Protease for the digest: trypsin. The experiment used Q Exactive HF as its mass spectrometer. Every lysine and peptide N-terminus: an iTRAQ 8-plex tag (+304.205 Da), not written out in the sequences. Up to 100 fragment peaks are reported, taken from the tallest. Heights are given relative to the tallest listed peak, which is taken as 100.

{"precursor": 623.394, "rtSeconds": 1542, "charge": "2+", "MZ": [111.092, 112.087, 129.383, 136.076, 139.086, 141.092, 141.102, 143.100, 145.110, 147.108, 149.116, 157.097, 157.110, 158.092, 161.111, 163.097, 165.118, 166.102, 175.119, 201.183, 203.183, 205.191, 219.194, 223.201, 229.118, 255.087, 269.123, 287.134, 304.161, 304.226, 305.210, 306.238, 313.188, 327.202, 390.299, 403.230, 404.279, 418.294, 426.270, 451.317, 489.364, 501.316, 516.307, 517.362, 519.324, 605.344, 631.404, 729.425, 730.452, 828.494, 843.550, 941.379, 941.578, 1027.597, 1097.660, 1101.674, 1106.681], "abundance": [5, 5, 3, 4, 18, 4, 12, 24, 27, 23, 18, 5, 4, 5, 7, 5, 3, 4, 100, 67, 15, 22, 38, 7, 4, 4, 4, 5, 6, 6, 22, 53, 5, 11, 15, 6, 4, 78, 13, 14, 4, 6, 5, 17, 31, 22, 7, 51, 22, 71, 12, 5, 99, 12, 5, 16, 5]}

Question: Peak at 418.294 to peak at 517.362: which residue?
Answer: The residue matching the gap of 99.068 is valine (V), residue mass 99.068.

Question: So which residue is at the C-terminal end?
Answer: R = arginine.

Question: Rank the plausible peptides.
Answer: LVGGVLVER
Reliability: 99%

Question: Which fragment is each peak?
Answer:
ion	m/z
immonium R-NH3	112.087
y1-NH3	158.092
y1	175.119
y2-NH3	287.134
y2	304.161
whole tag	305.210
int. VGGV	313.188
int. GGVL	327.202
a1	390.299
y3	403.230
b1	418.294
a2	489.364
y4	516.307
b2	517.362
b4	631.404
y7	729.425
y8	828.494
b6	843.550

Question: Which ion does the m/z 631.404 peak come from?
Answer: The signal at m/z 631.404 corresponds to b4, namely the first 4 residues (LVGG), charge 1+.

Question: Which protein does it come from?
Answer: Prefoldin subunit 2 (A0A3Q1I0W0), residues 93 to 101.

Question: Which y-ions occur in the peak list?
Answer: y1, y2, y3, y4, y7 and y8.

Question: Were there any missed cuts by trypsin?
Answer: No site was missed.